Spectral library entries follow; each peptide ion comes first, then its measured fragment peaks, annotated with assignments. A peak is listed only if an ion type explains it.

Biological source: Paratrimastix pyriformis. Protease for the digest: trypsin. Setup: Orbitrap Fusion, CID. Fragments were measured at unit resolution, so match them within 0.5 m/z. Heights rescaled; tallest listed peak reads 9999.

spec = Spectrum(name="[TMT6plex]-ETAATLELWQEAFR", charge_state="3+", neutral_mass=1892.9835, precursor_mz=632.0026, peak_list={
    322.2: (3847, "y2"),
    376.3: (1450, "y3-17"),
    393.3: (2163, "y3"),
    418.9: (1338, "y6(2+)"),
    464.4: (569, "b7-18(2+)"),
    473.5: (6845, "b7(2+)"),
    475.5: (1146, "y7(2+)"),
    522.3: (3571, "y4"),
    523.3: (1197, "y4 M+1"),
    530.0: (6210, "b8(2+)"),
    531.3: (958, "b3"),
    596.3: (722, "y9(2+)"),
    602.3: (908, "b4"),
    623.1: (3789, "b9(2+)"),
    650.3: (3178, "y5"),
    703.4: (1245, "b5"),
    704.2: (654, "b5 M+1"),
    751.5: (2971, "b11(2+)"),
    787.3: (9999, "b12(2+)"),
    816.5: (884, "b6"),
    836.5: (5253, "y6"),
    837.4: (2600, "y6 M+1"),
    860.8: (2868, "b13(2+)"),
    945.5: (2276, "b7"),
    946.6: (1593, "b7 M+1"),
    949.5: (1478, "y7"),
    1058.7: (2607, "b8"),
    1059.6: (1437, "b8 M+1")
})
Match confidence: 99%

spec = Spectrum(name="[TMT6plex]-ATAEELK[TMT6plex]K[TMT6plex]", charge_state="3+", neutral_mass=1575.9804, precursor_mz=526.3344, peak_list={
    301.3: (2525, "b1"),
    367.4: (1905, "y2(2+)"),
    376.3: (2686, "y1"),
    423.9: (9999, "y3(2+)"),
    473.3: (2758, "b3"),
    488.5: (7300, "y4(2+)"),
    520.4: (7202, "parent-18(3+)"),
    552.9: (4701, "y5(2+)"),
    588.4: (3650, "y6(2+)"),
    601.3: (3390, "b7(2+)"),
    602.3: (4282, "b4"),
    639.0: (6904, "y7(2+)"),
    731.2: (4886, "b5"),
    844.4: (905, "b6")
})
Match confidence: 99%

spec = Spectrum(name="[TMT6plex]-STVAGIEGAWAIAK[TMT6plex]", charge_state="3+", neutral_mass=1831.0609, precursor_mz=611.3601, peak_list={
    376.4: (5688, "y1"),
    377.4: (334, "y1 M+1"),
    409.4: (392, "y5(2+)"),
    429.3: (415, "y2-18"),
    444.5: (202, "b7(2+)"),
    447.3: (5722, "y2"),
    448.5: (334, "y2 M+1"),
    472.8: (813, "b8(2+)"),
    508.3: (1648, "b9(2+)"),
    542.5: (668, "y3-18"),
    560.5: (4023, "y3"),
    601.5: (3069, "b10(2+)"),
    631.5: (1454, "y4"),
    632.5: (124, "y4 M+1"),
    636.9: (9760, "b11(2+)"),
    645.3: (226, "b5"),
    646.5: (109, "b5 M+1"),
    693.5: (9999, "b12(2+)"),
    729.0: (9433, "b13(2+)"),
    817.5: (317, "y5"),
    887.5: (136, "b7"),
    1015.8: (1902, "b9"),
    1272.8: (110, "b11")
})
Match confidence: 99%

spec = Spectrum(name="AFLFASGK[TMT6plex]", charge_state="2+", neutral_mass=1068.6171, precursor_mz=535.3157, peak_list={
    191.2: (652, "a2"),
    219.2: (1863, "b2"),
    332.3: (3115, "b3"),
    369.8: (1241, "y5(2+)"),
    376.3: (3637, "y1"),
    377.4: (514, "y1 M+1"),
    426.3: (3984, "y6(2+)"),
    433.3: (8002, "y2"),
    434.4: (465, "y2 M+1"),
    451.3: (1101, "a4"),
    479.3: (3147, "b4"),
    520.4: (9999, "y3"),
    521.2: (475, "y3 M+1"),
    522.3: (2563, "a5"),
    526.3: (8412, "parent-18(2+)"),
    550.2: (4438, "b5"),
    551.2: (436, "b5 M+1"),
    573.5: (617, "y4-18"),
    591.3: (5444, "y4"),
    592.3: (507, "y4 M+1"),
    609.4: (424, "a6"),
    619.4: (1866, "b6-18"),
    637.3: (4563, "b6"),
    638.4: (403, "b6 M+1"),
    694.2: (1343, "b7"),
    738.4: (4794, "y5"),
    851.5: (390, "y6")
})
Match confidence: 99%